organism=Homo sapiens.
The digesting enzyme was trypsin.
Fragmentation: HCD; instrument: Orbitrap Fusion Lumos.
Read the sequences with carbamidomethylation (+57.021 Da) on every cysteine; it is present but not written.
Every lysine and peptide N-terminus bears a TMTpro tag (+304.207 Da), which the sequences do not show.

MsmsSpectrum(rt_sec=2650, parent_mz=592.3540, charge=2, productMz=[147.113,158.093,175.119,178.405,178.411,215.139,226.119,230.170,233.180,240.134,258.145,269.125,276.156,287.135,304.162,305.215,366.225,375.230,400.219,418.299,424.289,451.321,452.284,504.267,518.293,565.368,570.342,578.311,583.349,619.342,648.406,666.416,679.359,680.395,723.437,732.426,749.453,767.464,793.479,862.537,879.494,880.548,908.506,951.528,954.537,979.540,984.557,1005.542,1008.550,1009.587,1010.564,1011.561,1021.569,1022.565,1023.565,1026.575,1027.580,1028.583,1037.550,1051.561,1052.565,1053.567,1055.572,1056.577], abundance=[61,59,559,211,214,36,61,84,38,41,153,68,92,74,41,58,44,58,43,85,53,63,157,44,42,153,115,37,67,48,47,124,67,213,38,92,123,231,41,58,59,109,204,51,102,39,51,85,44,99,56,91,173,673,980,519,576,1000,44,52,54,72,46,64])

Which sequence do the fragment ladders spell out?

The precursor sits at m/z 592.3540 with charge 2+, so the neutral mass is 1182.693 Da.

Reading the y ions from the C-terminus, with water plus a proton (19.018) as the start:
y1 175.119: +156.101 = R
y2 304.162: +129.043 = E
y4 518.293: +214.131 = a gap (could be L/I + T, in either order)
y5 619.342: +101.049 = T
y6 732.426: +113.084 = L/I
From the last y ion up to MH+: 451.27 = F with the terminal +304.21

b ladder, read from the N-terminal end, beginning with a proton (1.007):
b1 452.284: +451.277 = F with the terminal +304.21
b2 565.368: +113.084 = L/I
b3 666.416: +101.048 = T
b4 767.464: +101.048 = T
b5 880.548: +113.084 = L/I
b6 1009.587: +129.039 = E
Last b ion to whole peptide (MH+, less water): 156.10 = R

The peptide matched here is FLTTLER; its mass is calculated as 1182.693 Da. Note that the steps do not separate L from I.

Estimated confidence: confident
Interpreted peaks: 175.119 y1, 304.162 y2, 518.293 y4, 619.342 y5, 732.426 y6, 452.284 b1, 565.368 b2, 666.416 b3, 767.464 b4, 880.548 b5, 1009.587 b6, 158.093 y1-NH3, 287.135 y2-NH3, 400.219 y3-NH3, 648.406 b3-H2O, 749.453 b4-H2O, 862.537 b5-H2O, 424.289 a1, 583.349 p-H2O++, 305.215 cleaved tag